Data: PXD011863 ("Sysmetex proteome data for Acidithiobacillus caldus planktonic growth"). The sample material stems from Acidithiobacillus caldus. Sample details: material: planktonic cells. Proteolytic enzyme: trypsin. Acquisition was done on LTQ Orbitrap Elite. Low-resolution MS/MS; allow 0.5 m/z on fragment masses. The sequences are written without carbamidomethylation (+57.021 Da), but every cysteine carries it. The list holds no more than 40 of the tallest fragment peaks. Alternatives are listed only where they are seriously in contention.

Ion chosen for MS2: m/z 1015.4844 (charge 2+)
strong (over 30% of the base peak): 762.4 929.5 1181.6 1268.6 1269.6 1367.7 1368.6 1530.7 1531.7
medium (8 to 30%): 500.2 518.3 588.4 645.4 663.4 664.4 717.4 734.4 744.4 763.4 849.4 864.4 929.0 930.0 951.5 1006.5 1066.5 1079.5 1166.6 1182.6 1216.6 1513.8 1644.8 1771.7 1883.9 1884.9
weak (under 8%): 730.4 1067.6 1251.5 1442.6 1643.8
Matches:
1. SDAILYVSDDSFENDVLK 99%
Modifications: none; Formula: C89H136N20O34; Calculated monoisotopic mass: 2028.9528 Da; Matched intensity: 81%; Bond coverage: 10 of 17; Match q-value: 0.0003; From protein: Thioredoxin (BAE27_12765, A0A1E7YK87); Protein positions: 2-19; Measured neutral mass: 2028.954 Da; Order not fixed by the main ion series: S1-L5, N14-L17
Labelled peaks: 588.4 -> y5+, 717.4 -> y6+, 864.4 -> y7+, 951.5 -> y8+, 1066.5 -> y9+, 1181.6 -> y10+, 1268.6 -> y11+, 1367.7 -> y12+, 1530.7 -> y13+, 500.2 -> b5+, 663.4 -> b6+, 762.4 -> b7+, 849.4 -> b8+, 1079.5 -> b10+, 1166.6 -> b11+, 1442.6 -> b13+, 1883.9 -> b17+, 1251.5 -> y11-NH3+, 1513.8 -> y13-NH3+, 645.4 -> b6-H2O+, 744.4 -> b7-H2O+, 734.4 -> a7+, 1006.5 -> precursor-H2O++, 664.4 -> b6+ M+1, 763.4 -> b7+ M+1, 1067.6 -> y9+ M+1, 1182.6 -> y10+ M+1, 1269.6 -> y11+ M+1, 1368.6 -> y12+ M+1, 1531.7 -> y13+ M+1, 1884.9 -> b17+ M+1